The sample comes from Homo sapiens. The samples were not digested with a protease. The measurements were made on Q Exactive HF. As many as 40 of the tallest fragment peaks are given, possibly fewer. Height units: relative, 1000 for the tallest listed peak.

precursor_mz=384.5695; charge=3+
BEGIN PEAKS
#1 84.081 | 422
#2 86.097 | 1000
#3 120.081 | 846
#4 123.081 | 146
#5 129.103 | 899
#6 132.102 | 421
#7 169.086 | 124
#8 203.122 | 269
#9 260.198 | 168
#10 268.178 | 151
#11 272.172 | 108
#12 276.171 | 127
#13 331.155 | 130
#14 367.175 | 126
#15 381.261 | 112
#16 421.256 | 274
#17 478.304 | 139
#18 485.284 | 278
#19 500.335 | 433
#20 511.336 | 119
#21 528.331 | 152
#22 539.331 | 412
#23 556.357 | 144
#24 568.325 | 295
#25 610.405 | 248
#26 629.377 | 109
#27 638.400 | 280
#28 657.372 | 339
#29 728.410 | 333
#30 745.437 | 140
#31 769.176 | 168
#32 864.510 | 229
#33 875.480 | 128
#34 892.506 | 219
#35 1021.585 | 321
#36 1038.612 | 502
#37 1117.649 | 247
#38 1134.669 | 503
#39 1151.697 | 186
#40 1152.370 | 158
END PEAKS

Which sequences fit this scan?
* KRIFEAFKL - near certain

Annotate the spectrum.
132.102,y1 +L
260.198,y2 +K
478.304,y4 +AF
745.437,b6
892.506,b7 +F
268.178,b2-NH3
381.261,b3-NH3
528.331,b4-NH3
657.372,b5-NH3
728.410,b6-NH3
875.480,b7-NH3
864.510,a7
1151.697,precursor
84.081,imm(K-NH3)
86.097,imm(L/I)
120.081,imm(F)

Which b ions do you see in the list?
b6 and b7.